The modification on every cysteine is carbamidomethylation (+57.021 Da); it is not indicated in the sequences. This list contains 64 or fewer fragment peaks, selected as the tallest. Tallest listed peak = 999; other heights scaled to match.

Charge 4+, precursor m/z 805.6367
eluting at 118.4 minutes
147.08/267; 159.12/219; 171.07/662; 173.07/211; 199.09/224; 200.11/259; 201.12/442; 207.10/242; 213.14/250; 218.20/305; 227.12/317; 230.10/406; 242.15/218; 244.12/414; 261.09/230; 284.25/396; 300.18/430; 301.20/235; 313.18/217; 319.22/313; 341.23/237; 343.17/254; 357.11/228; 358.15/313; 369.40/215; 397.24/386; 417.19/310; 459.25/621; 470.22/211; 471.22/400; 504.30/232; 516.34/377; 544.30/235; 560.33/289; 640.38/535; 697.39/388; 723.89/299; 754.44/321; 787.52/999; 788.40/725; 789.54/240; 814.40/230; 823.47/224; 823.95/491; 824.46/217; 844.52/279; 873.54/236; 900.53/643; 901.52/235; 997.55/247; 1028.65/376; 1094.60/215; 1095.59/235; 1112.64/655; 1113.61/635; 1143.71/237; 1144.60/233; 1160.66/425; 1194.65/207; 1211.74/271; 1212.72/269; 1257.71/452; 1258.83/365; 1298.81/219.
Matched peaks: none
Suggested sequence: none found
Observed mass: 3218.518 Da

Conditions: Proteolysis: trypsin. The peptide ions were fragmented by HCD. Fragment masses are of low resolution, good to about 0.5 m/z.